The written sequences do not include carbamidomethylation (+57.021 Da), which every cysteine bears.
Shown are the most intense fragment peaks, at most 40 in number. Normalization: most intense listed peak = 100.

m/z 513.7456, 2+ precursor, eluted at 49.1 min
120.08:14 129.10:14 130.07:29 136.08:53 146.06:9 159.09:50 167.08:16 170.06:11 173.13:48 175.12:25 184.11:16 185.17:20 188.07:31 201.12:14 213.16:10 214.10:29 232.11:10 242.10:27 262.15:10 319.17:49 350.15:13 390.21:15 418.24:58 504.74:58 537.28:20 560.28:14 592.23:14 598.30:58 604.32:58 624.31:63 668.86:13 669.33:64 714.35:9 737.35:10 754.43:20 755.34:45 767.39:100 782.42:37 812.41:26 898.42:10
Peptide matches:
1. QMYWVGSR - 0.99
Modifications: none
Calculated mass: 1025.4753 Da
Error: +1.3 ppm
Intensity explained: 45%
Bond coverage: 7 of 7
Order not shown by the fragments: none
Marked peaks:
120.08 14 ?
129.10 14 ?
130.07 29 ?
136.08 53 Y immonium
146.06 9 ?
159.09 50 W immonium
167.08 16 ?
170.06 11 ?
173.13 48 ?
175.12 25 y1
184.11 16 ?
185.17 20 ?
188.07 31 ?
201.12 14 ?
213.16 10 ?
214.10 29 ?
232.11 10 a2
242.10 27 b2-H2O
262.15 10 y2
319.17 49 y3
350.15 13 internal-YW
390.21 15 ?
418.24 58 y4
504.74 58 precursor-H2O++
537.28 20 ?
560.28 14 ?
592.23 14 b4-NH3
598.30 58 ?
604.32 58 y5
624.31 63 ?
668.86 13 ?
669.33 64 ?
714.35 9 ?
737.35 10 ?
754.43 20 ?
755.34 45 ?
767.39 100 y6
782.42 37 ?
812.41 26 ?
898.42 10 y7

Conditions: Proteins were cut into peptides with trypsin. Which instrument and fragmentation? Q Exactive and HCD.